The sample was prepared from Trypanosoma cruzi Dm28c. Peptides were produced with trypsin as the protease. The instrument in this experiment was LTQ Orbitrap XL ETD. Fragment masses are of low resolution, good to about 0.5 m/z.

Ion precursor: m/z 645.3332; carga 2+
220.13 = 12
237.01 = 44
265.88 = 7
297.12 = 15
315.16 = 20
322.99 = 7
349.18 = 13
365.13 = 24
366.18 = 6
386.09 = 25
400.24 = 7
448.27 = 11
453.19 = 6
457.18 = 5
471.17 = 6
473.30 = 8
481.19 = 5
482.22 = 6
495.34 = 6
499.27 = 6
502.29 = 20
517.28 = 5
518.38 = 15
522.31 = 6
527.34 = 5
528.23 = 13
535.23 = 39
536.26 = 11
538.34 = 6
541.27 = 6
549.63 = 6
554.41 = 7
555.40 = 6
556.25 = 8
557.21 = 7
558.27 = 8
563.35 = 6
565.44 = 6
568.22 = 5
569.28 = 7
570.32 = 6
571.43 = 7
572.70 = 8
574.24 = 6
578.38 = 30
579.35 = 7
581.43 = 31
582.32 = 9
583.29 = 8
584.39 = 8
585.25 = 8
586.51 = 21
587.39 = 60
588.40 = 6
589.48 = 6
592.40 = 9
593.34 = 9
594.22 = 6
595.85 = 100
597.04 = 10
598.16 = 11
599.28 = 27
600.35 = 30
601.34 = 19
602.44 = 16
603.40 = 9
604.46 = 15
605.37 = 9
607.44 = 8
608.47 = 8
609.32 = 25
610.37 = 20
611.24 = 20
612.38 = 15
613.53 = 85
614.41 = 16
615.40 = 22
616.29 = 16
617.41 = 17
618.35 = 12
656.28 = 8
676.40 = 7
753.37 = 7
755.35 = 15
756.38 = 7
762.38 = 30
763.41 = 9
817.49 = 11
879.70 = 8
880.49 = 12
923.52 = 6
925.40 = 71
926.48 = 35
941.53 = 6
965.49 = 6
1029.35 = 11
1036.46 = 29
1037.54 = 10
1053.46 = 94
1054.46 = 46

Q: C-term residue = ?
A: Arginine, i.e. R.

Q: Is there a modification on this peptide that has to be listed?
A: None.

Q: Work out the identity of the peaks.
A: 349.18 (y3 +SSR); 448.27 (y4 +V); 535.23 (y5 +S); 762.38 (y7 +QV); 925.40 (y8 +Y); 1053.46 (y9 +Q); 527.34 (y9++); 595.85 (y10++ +H); 237.01 (b2 +VH); 365.13 (b3 +Q); 528.23 (b4 +Y); 656.28 (b5 +Q); 755.35 (b6 +V); 941.53 (b8 +SV); 517.28 (y5-H2O); 1036.46 (y9-NH3); 366.18 (b3 13C); 536.26 (y5 13C); 756.38 (b6 13C); 763.41 (y7 13C); 926.48 (y8 13C); 1037.54 (y9-NH3 13C); 1054.46 (y9 13C)

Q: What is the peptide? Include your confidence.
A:
1. VHQYQVSVSSR (confidence 99%)

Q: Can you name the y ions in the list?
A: y3, y4, y5, y7, y8, y9 and y10.